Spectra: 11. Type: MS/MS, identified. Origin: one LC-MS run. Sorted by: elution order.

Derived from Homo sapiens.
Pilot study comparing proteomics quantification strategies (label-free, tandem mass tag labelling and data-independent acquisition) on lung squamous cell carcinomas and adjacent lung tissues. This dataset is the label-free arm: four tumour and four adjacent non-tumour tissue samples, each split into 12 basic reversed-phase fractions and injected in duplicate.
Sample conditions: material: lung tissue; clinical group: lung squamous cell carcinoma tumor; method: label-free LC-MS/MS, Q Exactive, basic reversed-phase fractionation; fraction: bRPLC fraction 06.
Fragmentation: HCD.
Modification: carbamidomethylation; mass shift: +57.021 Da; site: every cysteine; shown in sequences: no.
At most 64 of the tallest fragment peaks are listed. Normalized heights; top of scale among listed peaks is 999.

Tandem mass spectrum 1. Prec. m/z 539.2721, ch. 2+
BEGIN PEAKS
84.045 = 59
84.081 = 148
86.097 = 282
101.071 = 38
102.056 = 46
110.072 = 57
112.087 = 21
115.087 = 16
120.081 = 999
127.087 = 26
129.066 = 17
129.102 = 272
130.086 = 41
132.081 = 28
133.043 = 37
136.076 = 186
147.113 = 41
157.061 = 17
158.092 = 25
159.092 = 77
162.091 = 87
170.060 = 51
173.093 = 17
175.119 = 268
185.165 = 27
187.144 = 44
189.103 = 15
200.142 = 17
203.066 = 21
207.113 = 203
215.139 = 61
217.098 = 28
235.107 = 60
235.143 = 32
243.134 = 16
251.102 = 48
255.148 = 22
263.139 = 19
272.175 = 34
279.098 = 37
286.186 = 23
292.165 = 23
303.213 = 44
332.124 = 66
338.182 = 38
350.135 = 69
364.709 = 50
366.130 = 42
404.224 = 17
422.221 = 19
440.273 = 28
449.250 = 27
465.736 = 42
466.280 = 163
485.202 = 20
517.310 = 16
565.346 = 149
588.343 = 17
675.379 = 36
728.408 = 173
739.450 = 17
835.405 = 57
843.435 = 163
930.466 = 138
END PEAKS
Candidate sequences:
* FSDYVYKR, 0.99
Precursor mass error: +0.5 ppm
Protein's organism: Homo sapiens
Order not fixed by the main ion series: none
Marked peaks:
Imm-K-NH3: 84.081
Imm-R-NH3: 112.087
Imm-F: 120.081
Imm-Y: 136.076
y1-NH3: 158.092
y1: 175.119
internal SD: 203.066
a2: 207.113
b2-H2O: 217.098
b2: 235.107
internal YV-CO: 235.143
internal DY-CO: 251.102
internal YV: 263.139
internal DY: 279.098
y2-NH3: 286.186
internal YK: 292.165
y2: 303.213
b3-H2O: 332.124
b3: 350.135
y5++: 364.709
internal SDY: 366.130
y6++: 422.221
y3-NH3: 449.250
y7++: 465.736
y3: 466.280
y4: 565.346
y5: 728.408
y6: 843.435
y7: 930.466

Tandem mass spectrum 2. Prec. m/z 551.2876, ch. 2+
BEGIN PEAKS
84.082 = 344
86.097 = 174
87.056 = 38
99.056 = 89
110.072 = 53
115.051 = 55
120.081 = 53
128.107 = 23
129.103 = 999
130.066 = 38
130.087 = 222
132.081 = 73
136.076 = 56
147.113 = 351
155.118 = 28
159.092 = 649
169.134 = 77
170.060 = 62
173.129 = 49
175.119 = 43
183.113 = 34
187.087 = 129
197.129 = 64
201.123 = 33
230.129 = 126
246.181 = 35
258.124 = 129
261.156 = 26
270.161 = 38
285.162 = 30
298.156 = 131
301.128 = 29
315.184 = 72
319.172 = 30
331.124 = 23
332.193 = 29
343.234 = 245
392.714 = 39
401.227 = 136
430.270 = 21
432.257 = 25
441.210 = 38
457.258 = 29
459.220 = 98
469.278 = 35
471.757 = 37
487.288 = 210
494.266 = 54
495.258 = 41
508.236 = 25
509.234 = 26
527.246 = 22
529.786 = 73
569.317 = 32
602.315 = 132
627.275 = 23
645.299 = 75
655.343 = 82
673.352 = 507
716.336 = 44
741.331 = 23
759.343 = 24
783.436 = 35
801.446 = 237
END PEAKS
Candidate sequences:
* (carb)-AWKADGSPVK, 0.99
Precursor mass error: -0.7 ppm
Order not fixed by the main ion series: none
Marked peaks:
Imm-K-NH3: 84.082
a1: 87.056
b1: 115.051
y1-H2O: 129.103
y1-NH3: 130.087
y1: 147.113
Imm-W: 159.092
internal PV-CO: 169.134
internal PV: 197.129
y2: 246.181
b2: 301.128
internal WK: 315.184
internal ADGS: 331.124
y3: 343.234
y8-NH3++: 392.714
y8++: 401.227
y4: 430.270
y5-H2O: 469.278
y5: 487.288
y9++: 494.266
y6: 602.315
y7-H2O: 655.343
y7: 673.352
b7-H2O: 741.331
b7: 759.343
y8-H2O: 783.436
y8: 801.446

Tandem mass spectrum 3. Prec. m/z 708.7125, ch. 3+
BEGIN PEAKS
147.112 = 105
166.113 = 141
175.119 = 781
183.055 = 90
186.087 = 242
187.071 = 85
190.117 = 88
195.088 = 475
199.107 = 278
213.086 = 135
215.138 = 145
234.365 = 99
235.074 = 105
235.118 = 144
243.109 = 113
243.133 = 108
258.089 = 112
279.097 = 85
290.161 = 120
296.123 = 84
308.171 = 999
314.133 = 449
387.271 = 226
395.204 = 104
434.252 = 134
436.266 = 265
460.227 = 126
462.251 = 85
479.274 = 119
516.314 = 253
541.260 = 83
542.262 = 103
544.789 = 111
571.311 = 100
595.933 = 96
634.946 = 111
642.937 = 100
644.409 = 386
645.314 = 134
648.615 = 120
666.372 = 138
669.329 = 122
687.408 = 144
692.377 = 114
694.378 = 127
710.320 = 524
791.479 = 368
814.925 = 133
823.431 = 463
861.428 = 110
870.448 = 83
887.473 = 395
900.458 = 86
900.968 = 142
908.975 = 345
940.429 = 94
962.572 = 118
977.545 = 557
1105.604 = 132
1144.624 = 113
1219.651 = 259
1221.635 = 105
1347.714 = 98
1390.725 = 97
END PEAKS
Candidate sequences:
* (carb)-KLGHPDTLNQGEFKELVR, 0.99
Precursor mass error: +1.6 ppm
Protein's organism: Homo sapiens
Order not fixed by the main ion series: K1-H4, P5-L8, G11-E12, L16-V17
Marked peaks:
y1: 175.119
internal PDT-H2O: 296.123
internal LGH: 308.171
internal PDT: 314.133
y3: 387.271
b4-NH3: 462.251
b4: 479.274
y4: 516.314
internal PDTLN: 541.260
y9-NH3++: 544.789
y5: 644.409
y6: 791.479
y14-NH3++: 814.925
y14++: 823.431
b8-H2O: 887.473
y8: 977.545
y9: 1105.604
y10: 1219.651

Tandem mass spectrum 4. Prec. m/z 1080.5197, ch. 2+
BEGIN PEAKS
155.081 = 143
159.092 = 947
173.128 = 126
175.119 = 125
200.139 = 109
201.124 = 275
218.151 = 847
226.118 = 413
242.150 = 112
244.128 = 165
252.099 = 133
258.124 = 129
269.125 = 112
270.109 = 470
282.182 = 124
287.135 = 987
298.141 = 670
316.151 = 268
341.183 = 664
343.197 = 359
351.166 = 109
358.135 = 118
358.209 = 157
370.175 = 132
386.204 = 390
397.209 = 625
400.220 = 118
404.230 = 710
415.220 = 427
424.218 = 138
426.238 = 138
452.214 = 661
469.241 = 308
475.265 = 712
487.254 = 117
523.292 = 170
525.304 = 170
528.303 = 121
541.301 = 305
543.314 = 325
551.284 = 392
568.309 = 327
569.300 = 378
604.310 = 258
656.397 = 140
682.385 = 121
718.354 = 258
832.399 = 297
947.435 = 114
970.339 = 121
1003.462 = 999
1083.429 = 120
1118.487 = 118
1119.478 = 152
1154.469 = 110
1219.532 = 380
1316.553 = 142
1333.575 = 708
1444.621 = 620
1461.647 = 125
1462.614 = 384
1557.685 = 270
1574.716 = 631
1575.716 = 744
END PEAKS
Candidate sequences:
* (carb)-KDVTVLQNTDGNNNEAWAK, 0.99
Precursor mass error: +0.2 ppm
Protein's organism: Homo sapiens
Order not fixed by the main ion series: K1-D2, G11-N12, A18-K19
Marked peaks:
Imm-W: 159.092
y2-H2O: 200.139
y2-NH3: 201.124
y2: 218.151
internal LQ: 242.150
internal AW: 258.124
b2-H2O: 269.125
b2-NH3: 270.109
b2: 287.135
internal DVT-H2O: 298.141
internal DVT: 316.151
internal NNE: 358.135
a3: 358.209
b3: 386.204
y3: 404.230
internal DVTV: 415.220
b4-H2O: 469.241
y4: 475.265
b4: 487.254
b5-H2O: 568.309
b5-NH3: 569.300
y5: 604.310
b6-NH3: 682.385
y6: 718.354
y7: 832.399
y9: 1003.462
y10: 1118.487
y11: 1219.532
y12-NH3: 1316.553
y12: 1333.575
y13-NH3: 1444.621
y13: 1461.647
y14-NH3: 1557.685
y14: 1574.716
y14 iso1: 1575.716

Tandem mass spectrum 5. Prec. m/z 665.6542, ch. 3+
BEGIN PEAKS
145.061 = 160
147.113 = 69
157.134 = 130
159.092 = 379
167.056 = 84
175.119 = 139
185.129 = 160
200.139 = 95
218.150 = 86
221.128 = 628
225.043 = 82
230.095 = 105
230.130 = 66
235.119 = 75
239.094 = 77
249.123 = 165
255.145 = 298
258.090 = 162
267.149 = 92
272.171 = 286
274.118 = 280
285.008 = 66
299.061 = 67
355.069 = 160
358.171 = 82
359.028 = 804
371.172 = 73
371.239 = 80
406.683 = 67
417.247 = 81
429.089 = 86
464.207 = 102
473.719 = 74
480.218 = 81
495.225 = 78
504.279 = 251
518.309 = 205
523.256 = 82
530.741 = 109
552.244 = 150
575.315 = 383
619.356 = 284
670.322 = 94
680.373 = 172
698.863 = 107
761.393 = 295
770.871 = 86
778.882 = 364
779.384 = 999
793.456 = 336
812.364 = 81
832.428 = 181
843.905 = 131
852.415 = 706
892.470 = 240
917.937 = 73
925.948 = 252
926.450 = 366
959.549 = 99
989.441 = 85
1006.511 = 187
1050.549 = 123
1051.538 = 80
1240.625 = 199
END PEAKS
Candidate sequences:
* (carb)-TFFCRPHNICTFVPR, 0.99
Precursor mass error: +0.2 ppm
Protein's organism: Homo sapiens
Order not fixed by the main ion series: P6-H7
Marked peaks:
b1: 145.061
y1: 175.119
internal TF-CO: 221.128
internal PH: 235.119
internal TF: 249.123
y2-NH3: 255.145
y2: 272.171
b2-H2O: 274.118
y3: 371.239
internal FCR: 464.207
b7++: 495.225
y4: 518.309
b8++: 552.244
y5: 619.356
y11++: 698.863
y12++: 778.882
y6: 779.384
y13-NH3++: 843.905
y13++: 852.415
y7: 892.470
y14++: 925.948
y14++ iso1: 926.450
b7: 989.441
y8: 1006.511
y10: 1240.625

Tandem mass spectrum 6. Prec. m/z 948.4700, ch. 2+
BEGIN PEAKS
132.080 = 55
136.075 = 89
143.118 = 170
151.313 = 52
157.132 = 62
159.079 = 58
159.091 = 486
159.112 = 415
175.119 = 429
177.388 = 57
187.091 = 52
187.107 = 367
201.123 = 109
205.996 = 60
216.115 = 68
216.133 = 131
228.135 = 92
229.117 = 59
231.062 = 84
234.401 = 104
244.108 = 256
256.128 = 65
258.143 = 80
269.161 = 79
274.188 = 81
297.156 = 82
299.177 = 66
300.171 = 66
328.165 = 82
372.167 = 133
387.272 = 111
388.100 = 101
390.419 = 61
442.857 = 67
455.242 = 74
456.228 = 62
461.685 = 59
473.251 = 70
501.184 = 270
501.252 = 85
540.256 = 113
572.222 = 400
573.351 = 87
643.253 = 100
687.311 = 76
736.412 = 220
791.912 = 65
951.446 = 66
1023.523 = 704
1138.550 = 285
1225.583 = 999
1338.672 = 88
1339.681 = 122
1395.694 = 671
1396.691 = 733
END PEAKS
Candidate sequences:
* SVAGWGISDGTEYWIVR, 0.99
Precursor mass error: +2.2 ppm
Protein's organism: Homo sapiens
Order not fixed by the main ion series: S1-V2, G4-W5, G10-E12
Marked peaks:
Imm-Y: 136.075
Imm-W: 159.091
a2: 159.112
y1: 175.119
b2: 187.107
internal IS: 201.123
internal GW-CO: 216.115
internal VAG: 228.135
internal GW: 244.108
b3: 258.143
y2: 274.188
b4-H2O: 297.156
internal WI: 300.171
internal AGWG: 372.167
y3: 387.272
a5: 473.251
b5: 501.252
b6-H2O: 540.256
y4: 573.351
y5: 736.412
y8: 1023.523
y9: 1138.550
y10: 1225.583
y11: 1338.672
y11 iso1: 1339.681
y12: 1395.694
y12 iso1: 1396.691

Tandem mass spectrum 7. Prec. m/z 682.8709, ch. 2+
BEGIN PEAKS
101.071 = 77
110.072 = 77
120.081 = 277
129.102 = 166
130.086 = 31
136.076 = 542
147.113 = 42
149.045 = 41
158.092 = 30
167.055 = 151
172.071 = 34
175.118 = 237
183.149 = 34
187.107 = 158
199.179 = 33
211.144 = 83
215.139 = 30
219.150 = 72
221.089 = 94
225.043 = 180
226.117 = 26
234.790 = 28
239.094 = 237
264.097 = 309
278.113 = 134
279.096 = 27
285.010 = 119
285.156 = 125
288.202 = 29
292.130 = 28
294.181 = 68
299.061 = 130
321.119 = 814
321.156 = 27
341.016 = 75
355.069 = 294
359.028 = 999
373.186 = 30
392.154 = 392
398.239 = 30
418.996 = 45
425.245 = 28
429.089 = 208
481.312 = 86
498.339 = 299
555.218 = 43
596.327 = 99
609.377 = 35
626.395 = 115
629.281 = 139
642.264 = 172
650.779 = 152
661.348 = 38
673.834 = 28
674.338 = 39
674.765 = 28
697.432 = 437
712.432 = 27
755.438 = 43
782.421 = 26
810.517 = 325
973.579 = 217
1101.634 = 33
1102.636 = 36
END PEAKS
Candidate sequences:
* (carb)-GYGAYLAQPLLR, 0.99
Precursor mass error: +1.8 ppm
Protein's organism: Homo sapiens
Order not fixed by the main ion series: G1-Y2, P9-L10
Marked peaks:
Imm-Q: 101.071
Imm-Y: 136.076
y1-NH3: 158.092
y1: 175.118
internal PL-CO: 183.149
internal PL: 211.144
internal QP: 226.117
b2: 264.097
y2: 288.202
internal YGA: 292.130
b3: 321.119
b4: 392.154
y4-NH3: 481.312
y4: 498.339
b5: 555.218
y5: 626.395
y6: 697.432
y7: 810.517
y8: 973.579
y10: 1101.634
y10 iso1: 1102.636

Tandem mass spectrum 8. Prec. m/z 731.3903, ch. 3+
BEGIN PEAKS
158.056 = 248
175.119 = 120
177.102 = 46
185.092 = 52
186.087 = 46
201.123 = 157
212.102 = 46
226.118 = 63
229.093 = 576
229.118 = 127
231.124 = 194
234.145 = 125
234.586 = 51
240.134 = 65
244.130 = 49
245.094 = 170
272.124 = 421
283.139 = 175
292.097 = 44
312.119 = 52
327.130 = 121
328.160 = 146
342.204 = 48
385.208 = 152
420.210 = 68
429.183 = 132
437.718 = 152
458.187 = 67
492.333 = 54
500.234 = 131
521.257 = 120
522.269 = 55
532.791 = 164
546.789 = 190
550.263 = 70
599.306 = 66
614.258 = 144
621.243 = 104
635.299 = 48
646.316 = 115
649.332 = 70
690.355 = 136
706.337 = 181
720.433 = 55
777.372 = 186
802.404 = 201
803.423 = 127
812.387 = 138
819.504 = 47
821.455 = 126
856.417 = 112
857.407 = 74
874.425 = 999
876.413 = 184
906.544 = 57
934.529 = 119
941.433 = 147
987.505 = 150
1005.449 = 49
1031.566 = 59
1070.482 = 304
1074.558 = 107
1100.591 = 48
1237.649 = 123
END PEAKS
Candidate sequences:
* (carb)-DILDVLDKHLIPAANTGESK, 0.99
Precursor mass error: +0.3 ppm
Protein's organism: Homo sapiens
Order not fixed by the main ion series: D1-I2, L6-K8, G17-E18, S19-K20
Marked peaks:
y2: 234.145
internal PAA: 240.134
a2: 244.130
b2: 272.124
internal ILD: 342.204
b3: 385.208
y4: 420.210
y9++: 437.718
b4: 500.234
y5: 521.257
b9++: 546.789
b5: 599.306
y6: 635.299
y7: 706.337
y8: 777.372
y9-H2O: 856.417
y9-NH3: 857.407
y9: 874.425
y10: 987.505
b9-H2O: 1074.558
y11: 1100.591
y12: 1237.649

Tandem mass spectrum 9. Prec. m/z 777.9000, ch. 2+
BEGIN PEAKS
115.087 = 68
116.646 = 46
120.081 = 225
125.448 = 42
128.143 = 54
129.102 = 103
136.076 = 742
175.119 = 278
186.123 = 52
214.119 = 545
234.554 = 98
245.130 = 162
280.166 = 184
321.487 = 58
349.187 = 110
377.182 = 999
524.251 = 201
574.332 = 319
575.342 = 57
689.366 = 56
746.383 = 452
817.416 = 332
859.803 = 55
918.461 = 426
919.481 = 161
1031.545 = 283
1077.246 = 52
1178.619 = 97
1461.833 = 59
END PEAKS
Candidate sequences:
* (carb)-GLYFLTAGDQGTLR, 0.99
Precursor mass error: +1.1 ppm
Protein's organism: Homo sapiens
Order not fixed by the main ion series: G1-L2, G8-D9, Q10-L13
Marked peaks:
Imm-F: 120.081
Imm-Y: 136.076
y1: 175.119
a2: 186.123
b2: 214.119
a3: 349.187
b3: 377.182
b4: 524.251
y5: 574.332
y7: 746.383
y8: 817.416
y9: 918.461
y10: 1031.545
y11: 1178.619

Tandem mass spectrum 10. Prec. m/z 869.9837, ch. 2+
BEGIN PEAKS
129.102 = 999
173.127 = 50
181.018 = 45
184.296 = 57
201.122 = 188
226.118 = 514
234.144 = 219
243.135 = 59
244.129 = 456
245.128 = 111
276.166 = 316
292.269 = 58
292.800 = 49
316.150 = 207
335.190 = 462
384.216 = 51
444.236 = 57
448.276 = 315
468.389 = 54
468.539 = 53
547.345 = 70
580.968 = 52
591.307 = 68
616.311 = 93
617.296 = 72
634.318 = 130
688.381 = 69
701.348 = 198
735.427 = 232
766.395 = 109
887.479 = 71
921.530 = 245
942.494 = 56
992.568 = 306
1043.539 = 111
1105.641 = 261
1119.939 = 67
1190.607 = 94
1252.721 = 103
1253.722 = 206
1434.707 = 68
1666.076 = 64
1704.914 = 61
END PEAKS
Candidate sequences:
* (carb)-SLDKFLASVSTVLTSK, 0.99
Precursor mass error: +0.9 ppm
Protein's organism: Homo sapiens
Order not fixed by the main ion series: S1-L2, D3-K4, S8-V9, S10-T11, S15-K16
Marked peaks:
y1-H2O: 129.102
internal TV-CO: 173.127
internal TV: 201.122
b2-H2O: 226.118
y2: 234.144
b2: 244.129
y3: 335.190
b8-H2O++: 444.236
y4: 448.276
y5: 547.345
b5-H2O: 616.311
b5-NH3: 617.296
b5: 634.318
y7: 735.427
b8-H2O: 887.479
y9: 921.530
y10: 992.568
y11: 1105.641
y12: 1252.721

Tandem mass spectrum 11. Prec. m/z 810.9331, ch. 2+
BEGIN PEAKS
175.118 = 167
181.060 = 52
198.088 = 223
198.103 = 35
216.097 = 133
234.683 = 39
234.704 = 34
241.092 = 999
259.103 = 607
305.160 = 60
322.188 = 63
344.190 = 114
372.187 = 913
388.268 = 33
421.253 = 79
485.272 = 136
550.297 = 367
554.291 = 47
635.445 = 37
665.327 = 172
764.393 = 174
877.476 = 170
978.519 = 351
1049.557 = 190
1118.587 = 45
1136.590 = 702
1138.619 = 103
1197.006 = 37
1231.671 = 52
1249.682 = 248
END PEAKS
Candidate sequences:
* (carb)-SQLLSATLVDEVFR, 0.99
Precursor mass error: -0.1 ppm
Protein's organism: Homo sapiens
Order not fixed by the main ion series: S1-Q2
Marked peaks:
y1: 175.118
b2-H2O: 241.092
b2: 259.103
y2-NH3: 305.160
y2: 322.188
a3: 344.190
b3: 372.187
y3: 421.253
b4: 485.272
y4: 550.297
b5-H2O: 554.291
y5: 665.327
y6: 764.393
y7: 877.476
y8: 978.519
y9: 1049.557
y10-H2O: 1118.587
y10: 1136.590
y11-H2O: 1231.671
y11: 1249.682